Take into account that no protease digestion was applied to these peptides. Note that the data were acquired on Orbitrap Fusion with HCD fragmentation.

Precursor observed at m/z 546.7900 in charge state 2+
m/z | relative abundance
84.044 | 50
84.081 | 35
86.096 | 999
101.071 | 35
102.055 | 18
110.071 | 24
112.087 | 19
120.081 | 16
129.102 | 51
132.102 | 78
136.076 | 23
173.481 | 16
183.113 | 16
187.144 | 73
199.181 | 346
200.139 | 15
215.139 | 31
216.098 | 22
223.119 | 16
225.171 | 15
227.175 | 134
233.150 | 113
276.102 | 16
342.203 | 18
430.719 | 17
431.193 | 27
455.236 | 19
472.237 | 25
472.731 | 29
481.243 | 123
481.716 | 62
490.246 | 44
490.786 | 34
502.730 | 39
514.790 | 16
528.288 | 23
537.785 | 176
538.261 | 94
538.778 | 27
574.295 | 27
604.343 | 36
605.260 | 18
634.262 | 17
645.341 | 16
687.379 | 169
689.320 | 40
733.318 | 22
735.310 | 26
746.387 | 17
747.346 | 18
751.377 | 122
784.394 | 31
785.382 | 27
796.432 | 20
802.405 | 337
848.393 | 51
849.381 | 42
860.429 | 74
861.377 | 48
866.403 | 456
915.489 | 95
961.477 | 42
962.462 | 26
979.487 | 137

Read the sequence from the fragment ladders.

Precursor: m/z 546.7900; charge: 2+; neutral mass: 1091.565 Da.

The y series goes from the C-terminus, and its starting value is water plus a proton (19.018):
y1 132.102: +113.084 = L/I
y2 233.150: +101.048 = T
y(n) 604.343: +371.193 = a gap (residues unknown)
y(n) 751.377: +147.034 = M(+15.99)
y(n) 866.403: +115.026 = D
y(n) 979.487: +113.084 = L/I
Interval from the last y ion to the full peptide (MH+): 113.09 = L/I

b-ion series, N-terminus onward, starting at 1.007 (a proton):
b2 227.175: +226.168 = a mass that would fit L/I + L/I
b3 342.203: +115.028 = D
b5 645.341: +303.138 = a mass that would fit M(+15.99) + R
b6 746.387: +101.046 = T
b7 860.429: +114.042 = N
b8 961.477: +101.048 = T
MH+ minus water minus the last b ion: 113.09 = L/I

b 645.341 plus y 604.343 differs from the neutral mass plus two protons by 156.10 = R

The match is ILDM[Oxidation]RTNTI (calculated mass 1091.564 Da). Telling L from I takes more than these masses.

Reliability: 0.99
Marked peaks:
* 86.10 = immonium L/I
* 112.09 = immonium R-NH3
* 132.10 = y1
* 199.18 = a2
* 215.14 = y2-H2O
* 216.10 = int TN
* 227.18 = b2
* 233.15 = y2
* 342.20 = b3
* 430.72 = b7++
* 472.24 = b8-H2O++
* 472.73 = b8-NH3++
* 481.24 = b8++
* 490.25 = y8++
* 514.79 = prec-CH4SO++
* 537.79 = prec-H2O++
* 604.34 = y5
* 645.34 = b5
* 687.38 = y6-CH4SO
* 746.39 = b6
* 751.38 = y6
* 796.43 = b7-CH4SO
* 802.41 = y7-CH4SO
* 848.39 = y7-H2O
* 849.38 = y7-NH3
* 860.43 = b7
* 866.40 = y7
* 915.49 = y8-CH4SO
* 961.48 = b8
* 962.46 = y8-NH3
* 979.49 = y8